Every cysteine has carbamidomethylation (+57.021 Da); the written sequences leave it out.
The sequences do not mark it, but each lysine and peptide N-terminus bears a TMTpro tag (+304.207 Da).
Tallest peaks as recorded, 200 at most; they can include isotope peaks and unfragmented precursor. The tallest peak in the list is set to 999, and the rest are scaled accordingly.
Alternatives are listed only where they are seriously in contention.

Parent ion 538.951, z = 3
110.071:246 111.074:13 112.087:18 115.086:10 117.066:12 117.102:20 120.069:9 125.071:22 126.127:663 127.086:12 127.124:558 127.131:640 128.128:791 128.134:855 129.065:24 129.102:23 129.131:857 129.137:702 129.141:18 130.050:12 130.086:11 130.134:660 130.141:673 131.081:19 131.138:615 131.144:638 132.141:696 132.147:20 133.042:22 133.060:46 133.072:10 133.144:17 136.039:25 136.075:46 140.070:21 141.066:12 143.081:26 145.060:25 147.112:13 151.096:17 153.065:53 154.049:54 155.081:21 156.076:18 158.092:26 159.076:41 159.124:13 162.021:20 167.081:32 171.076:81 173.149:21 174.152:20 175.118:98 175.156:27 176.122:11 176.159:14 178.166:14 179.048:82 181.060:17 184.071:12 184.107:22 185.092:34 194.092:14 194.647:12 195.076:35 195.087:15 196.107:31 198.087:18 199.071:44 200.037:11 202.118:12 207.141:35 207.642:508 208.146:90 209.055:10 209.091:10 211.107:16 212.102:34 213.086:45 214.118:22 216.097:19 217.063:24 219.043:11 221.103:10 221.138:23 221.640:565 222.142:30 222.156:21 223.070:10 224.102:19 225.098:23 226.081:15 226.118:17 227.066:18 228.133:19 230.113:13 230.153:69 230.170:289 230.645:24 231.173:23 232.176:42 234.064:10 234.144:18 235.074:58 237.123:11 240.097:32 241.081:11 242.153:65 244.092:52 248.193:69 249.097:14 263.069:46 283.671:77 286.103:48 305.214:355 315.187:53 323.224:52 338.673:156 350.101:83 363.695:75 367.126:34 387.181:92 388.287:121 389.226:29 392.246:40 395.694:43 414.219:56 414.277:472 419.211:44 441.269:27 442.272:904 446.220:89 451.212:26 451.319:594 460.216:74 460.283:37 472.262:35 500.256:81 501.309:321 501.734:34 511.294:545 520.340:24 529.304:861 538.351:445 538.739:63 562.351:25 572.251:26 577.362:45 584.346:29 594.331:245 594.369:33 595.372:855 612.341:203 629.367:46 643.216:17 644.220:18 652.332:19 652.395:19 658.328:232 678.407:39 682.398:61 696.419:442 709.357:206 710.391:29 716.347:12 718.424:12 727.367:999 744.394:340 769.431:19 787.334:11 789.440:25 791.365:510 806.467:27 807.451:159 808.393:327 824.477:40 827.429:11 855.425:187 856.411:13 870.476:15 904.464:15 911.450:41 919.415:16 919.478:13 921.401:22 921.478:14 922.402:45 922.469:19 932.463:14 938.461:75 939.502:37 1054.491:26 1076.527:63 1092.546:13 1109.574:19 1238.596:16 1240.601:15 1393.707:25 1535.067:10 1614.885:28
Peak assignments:
451.319: y1 +K
595.372: y3 +GS
696.419: y4 +T
824.477: y5 +Q
939.502: y6 +D
442.272: b1 +H
221.640: b1++
529.304: b2 +S
338.673: b3++ +M[Oxidation]
791.365: b4 +D
919.415: b5 +Q
460.216: b5++
520.340: y2-H2O
577.362: y3-H2O
678.407: y4-H2O
806.467: y5-H2O
807.451: y5-NH3
922.469: y6-NH3
1109.574: y8-CH4SO
511.294: b2-H2O
612.341: b3-CH4SO
658.328: b3-H2O
727.367: b4-CH4SO
387.181: b4-H2O++
855.425: b5-CH4SO
451.212: b5-H2O++
501.734: b6-H2O++
414.277: a1
501.309: a2
117.066: int GS-CO
131.081: int TG-CO
141.066: int TG-H2O
145.060: int GS
159.076: int TG
202.118: int QT-CO
212.102: int QT-H2O
216.097: int DQ-CO
217.063: int SM[Oxidation]-H2O
230.113: int QT
235.074: int SM[Oxidation]
244.092: int DQ
263.069: int M[Oxidation]D
350.101: int SM[Oxidation]D
110.071: immonium H
305.214: whole tag
126.127: reporter ion
127.124: reporter ion
127.131: reporter ion
128.128: reporter ion
128.134: reporter ion
129.131: reporter ion
129.137: reporter ion
129.141: reporter ion
130.134: reporter ion
130.141: reporter ion
131.138: reporter ion
131.144: reporter ion
132.141: reporter ion
132.147: reporter ion
133.144: reporter ion
111.074: immonium H 13C
222.142: b1++ 13C
Shortlist:
1. HSM[Oxidation]DQTGSK (confidence 99%)
Molecular formula: C54[13C]14H113N15[15N]4O23S; Monoisotopic mass: 1613.8329 Da; Intensity explained: 74%; Taxon: Mus musculus; Neutral mass: 1613.831 Da

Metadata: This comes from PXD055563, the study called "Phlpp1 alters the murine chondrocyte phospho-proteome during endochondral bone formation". Sample origin: Mus musculus. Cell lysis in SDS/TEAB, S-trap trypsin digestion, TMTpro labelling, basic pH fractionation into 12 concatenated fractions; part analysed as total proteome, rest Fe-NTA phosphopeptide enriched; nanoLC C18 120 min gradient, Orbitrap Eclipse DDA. The sample: material: chondrocytes; extract: total protein (unenriched); fraction: 11. The proteins underwent trypsin digestion.